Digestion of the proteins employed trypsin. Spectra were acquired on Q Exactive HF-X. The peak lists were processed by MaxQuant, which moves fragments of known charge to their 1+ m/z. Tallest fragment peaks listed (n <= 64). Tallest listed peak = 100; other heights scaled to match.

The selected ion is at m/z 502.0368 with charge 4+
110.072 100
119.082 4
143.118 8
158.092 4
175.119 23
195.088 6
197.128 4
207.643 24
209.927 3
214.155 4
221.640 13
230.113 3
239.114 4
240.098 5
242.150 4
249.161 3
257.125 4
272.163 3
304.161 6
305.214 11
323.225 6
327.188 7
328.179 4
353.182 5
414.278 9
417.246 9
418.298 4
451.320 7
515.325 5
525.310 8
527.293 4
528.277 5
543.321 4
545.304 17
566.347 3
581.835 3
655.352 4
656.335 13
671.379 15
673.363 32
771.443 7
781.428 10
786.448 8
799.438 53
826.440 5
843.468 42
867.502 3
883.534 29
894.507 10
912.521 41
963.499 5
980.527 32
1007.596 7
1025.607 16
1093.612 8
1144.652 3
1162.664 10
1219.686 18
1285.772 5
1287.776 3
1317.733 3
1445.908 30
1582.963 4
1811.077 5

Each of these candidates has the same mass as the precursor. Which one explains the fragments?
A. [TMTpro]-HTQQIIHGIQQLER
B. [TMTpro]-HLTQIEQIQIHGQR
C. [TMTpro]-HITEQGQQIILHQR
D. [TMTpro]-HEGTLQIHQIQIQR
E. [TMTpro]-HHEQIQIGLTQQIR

A.

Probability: 99%
Assigned peaks: {"110.072": "H immonium", "158.092": "y1-NH3", "175.119": "y1", "195.088": "internal-HG", "214.155": "internal-QI-CO", "221.640": "b1 2+", "230.113": "internal-TQ", "242.150": "internal-QI", "257.125": "internal-QQ", "272.163": "b2 2+", "304.161": "y2", "305.214": "whole tag", "327.188": "b3-H2O 2+", "328.179": "y5-H2O 2+", "414.278": "a1", "417.246": "y3", "515.325": "a2", "525.310": "b2-H2O", "527.293": "y4-H2O", "528.277": "y4-NH3", "543.321": "b2", "545.304": "y4", "581.835": "b7 2+", "655.352": "y5-H2O", "656.335": "y5-NH3", "671.379": "b3", "673.363": "y5", "771.443": "a4", "781.428": "b4-H2O", "786.448": "y6", "799.438": "b4", "826.440": "y7-NH3", "843.468": "y7", "894.507": "b5-H2O", "912.521": "b5", "963.499": "y8-NH3", "980.527": "y8", "1007.596": "b6-H2O", "1025.607": "b6", "1093.612": "y9", "1144.652": "b7-H2O", "1162.664": "b7", "1219.686": "b8", "1317.733": "y11-NH3"}